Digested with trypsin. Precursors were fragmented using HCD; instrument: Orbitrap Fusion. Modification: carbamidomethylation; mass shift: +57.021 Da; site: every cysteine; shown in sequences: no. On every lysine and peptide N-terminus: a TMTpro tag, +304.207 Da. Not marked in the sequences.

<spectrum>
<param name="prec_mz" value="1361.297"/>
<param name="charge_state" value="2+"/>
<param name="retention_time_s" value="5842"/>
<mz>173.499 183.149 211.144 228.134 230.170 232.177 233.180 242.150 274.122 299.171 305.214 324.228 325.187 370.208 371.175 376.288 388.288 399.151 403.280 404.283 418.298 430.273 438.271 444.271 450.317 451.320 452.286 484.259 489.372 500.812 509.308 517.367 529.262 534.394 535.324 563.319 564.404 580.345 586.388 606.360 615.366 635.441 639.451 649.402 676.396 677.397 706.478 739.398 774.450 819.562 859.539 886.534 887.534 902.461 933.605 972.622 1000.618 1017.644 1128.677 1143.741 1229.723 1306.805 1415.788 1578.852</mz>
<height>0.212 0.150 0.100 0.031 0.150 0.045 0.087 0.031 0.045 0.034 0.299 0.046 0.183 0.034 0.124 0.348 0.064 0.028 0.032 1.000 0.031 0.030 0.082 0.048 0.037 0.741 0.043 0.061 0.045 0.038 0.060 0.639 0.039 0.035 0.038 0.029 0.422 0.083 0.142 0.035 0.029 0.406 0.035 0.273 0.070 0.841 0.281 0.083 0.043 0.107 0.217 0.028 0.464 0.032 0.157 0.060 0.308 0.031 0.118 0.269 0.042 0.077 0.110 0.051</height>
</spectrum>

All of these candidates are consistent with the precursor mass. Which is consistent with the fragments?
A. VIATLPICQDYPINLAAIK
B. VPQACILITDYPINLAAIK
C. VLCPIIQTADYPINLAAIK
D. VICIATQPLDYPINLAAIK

The answer is C, VLCPIIQTADYPINLAAIK. Matched b and y ions per candidate: 12 for A, 11 for B, 18 for C and 13 for D.

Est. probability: 99%
Fragment ions: 183.15 int PI-CO, 211.14 int PI, 228.13 int IN, 242.15 int IQ, 274.12 int LC, 299.17 int NLA, 305.21 tag ion, 324.23 int PII, 325.19 int PIN, 370.21 int NLAA, 371.18 int LCP, 376.29 a1, 404.28 b1, 438.27 int PINL, 451.32 y1, 452.29 int PIIQ, 484.26 int LCPI, 489.37 a2, 509.31 int PINLA, 517.37 b2, 564.40 y2, 580.35 int PINLAA, 635.44 y3, 649.40 a3, 677.40 b3, 706.48 y4, 774.45 b4, 819.56 y5, 859.54 a5, 887.53 b5, 933.61 y6, 972.62 a6, 1000.62 b6, 1128.68 b7, 1143.74 y8, 1229.72 b8, 1306.81 y9, 1415.79 b10, 1578.85 b11